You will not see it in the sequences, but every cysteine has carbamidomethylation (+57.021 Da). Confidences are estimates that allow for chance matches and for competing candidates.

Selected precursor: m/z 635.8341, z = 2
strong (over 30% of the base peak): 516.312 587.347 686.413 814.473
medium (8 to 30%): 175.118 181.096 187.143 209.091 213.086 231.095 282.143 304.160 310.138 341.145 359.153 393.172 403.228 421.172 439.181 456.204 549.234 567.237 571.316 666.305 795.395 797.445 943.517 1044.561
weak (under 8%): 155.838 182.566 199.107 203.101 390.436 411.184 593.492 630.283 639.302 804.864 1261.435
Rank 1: EPTEQVAIVER - secure, 99%
Mods: none
Elemental formula: C54H91N15O20
Precursor mass error: -2.2 ppm
Explained intensity: 78%
Bond coverage: 10 of 10
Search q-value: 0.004
Protein match: Vitellogenin-6 (vit-6, P18948)
Location: 1554-1564
Species: Caenorhabditis elegans
Observed mass: 1269.654 Da
Cleavage: one end was not made by the enzyme
Residues the ladder does not order: none
Annotation:
175.118 → y1
199.107 → a2
203.101 → int(TE-CO)
209.091 → b2-H2O
213.086 → int(TE-H2O)
231.095 → int(TE)
304.160 → y2
310.138 → b3-H2O
341.145 → int(TEQ-H2O)
359.153 → int(TEQ)
403.228 → y3
439.181 → b4-H2O
456.204 → int(PTEQ)
516.312 → y4
567.237 → b5-H2O
571.316 → y10++
587.347 → y5
666.305 → b6-H2O
686.413 → y6
797.445 → y7-NH3
814.473 → y7
943.517 → y8
1044.561 → y9

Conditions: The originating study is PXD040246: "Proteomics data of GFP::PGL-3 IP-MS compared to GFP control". Sample: Caenorhabditis elegans. The protease here was trypsin. How were the spectra acquired? On Orbitrap Exploris 480, using HCD.